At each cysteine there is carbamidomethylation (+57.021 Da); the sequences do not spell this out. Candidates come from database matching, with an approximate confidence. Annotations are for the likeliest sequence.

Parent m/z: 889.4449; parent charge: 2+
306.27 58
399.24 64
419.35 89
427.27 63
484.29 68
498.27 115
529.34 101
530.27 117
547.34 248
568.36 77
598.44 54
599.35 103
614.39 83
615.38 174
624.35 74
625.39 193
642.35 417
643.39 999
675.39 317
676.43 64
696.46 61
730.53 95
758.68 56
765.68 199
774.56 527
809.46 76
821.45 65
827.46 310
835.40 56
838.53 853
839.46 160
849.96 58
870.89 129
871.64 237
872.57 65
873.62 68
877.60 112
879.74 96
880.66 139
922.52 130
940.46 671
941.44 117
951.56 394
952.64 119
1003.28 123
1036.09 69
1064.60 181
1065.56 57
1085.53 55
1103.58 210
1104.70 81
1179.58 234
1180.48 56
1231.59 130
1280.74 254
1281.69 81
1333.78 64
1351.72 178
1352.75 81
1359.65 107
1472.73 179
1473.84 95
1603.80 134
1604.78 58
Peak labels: 306.27 y2 +MR, 419.35 y3 +I, 547.34 y4 +Q, 675.39 y5 +Q, 838.53 y6 +Y, 951.56 y7 +I, 1064.60 y8 +L, 1179.58 y9 +D, 1280.74 y10 +T, 1351.72 y11 +A, 774.56 y13(2+) +PV, 427.27 b4, 498.27 b5 +A, 599.35 b6 +T, 827.46 b8 +DL, 940.46 b9 +I, 1103.58 b10 +Y, 1231.59 b11 +Q, 1359.65 b12 +Q, 1472.73 b13 +I, 1603.80 b14 +M, 529.34 y4-H2O, 530.27 y4-NH3, 821.45 y6-NH3, 1333.78 y11-H2O, 765.68 y13-H2O(2+), 809.46 b8-H2O, 922.52 b9-H2O, 1085.53 b10-H2O, 399.24 a4, 880.66 parent-H2O(2+), 839.46 y6 13C, 941.44 b9 13C, 952.64 y7 13C, 1065.56 y8 13C, 1104.70 b10 13C, 1180.48 y9 13C, 1281.69 y10 13C, 1352.75 y11 13C, 1473.84 b13 13C, 1604.78 b14 13C
Shortlist:
1) DDPVATDLIYQQIMR	secure, 99%
PTMs: none
Elemental formula: C77H124N20O26S
Monoisotopic mass: 1776.8716 Da
Explained intensity: 68%
Bonds covered: 12 of 14
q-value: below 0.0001
Protein's organism: Magallana gigas
Observed mass: 1776.875 Da
Order taken from the database: P3-V4

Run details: Organism of origin: Magallana gigas. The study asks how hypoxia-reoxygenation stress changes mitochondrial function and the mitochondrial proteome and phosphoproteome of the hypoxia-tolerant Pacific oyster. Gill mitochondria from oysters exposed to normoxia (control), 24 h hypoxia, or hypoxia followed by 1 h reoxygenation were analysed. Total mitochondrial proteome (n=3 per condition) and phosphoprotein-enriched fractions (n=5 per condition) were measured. Recorded for this sample: material: gill mitochondria; extract: phosphoprotein-enriched mitochondrial proteins. Cleavage enzyme: trypsin. Fragment tolerance: 0.5 m/z.